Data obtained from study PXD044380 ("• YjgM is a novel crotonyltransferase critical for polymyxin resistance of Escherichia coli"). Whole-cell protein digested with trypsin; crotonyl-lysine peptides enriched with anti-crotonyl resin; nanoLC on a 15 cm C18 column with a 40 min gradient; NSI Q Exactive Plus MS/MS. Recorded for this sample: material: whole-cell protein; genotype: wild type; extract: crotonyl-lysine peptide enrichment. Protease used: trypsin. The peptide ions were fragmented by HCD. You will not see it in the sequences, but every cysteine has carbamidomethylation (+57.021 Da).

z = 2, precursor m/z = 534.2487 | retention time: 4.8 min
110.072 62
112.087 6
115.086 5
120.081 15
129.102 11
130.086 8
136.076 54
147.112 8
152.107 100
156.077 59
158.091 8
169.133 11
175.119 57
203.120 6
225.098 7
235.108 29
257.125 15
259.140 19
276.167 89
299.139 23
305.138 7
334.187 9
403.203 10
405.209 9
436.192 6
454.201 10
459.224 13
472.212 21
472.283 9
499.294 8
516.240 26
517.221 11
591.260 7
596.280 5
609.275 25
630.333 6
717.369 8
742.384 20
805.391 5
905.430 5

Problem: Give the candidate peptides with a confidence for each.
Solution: DFK[+68.0262]HSQTH
How sure: 90%

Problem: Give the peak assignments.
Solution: 110.072 -> H immonium, 120.081 -> F immonium, 156.077 -> y1, 235.108 -> a2, 257.125 -> y2, 305.138 -> y5²⁺, 403.203 -> y6²⁺, 454.201 -> y4-H2O, 459.224 -> b3, 472.212 -> y4, 591.260 -> y5-H2O, 596.280 -> b4, 609.275 -> y5, 805.391 -> y6

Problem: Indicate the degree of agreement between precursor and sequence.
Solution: We calculate m/z 534.2489, so the error is -0.3 ppm.

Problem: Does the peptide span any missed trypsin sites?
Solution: None present.

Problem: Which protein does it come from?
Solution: Regulator of sigma S factor FliZ (fliZ, P52627), residues 17 to 24.

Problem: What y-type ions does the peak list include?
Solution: y1, y2, y4, y5 and y6.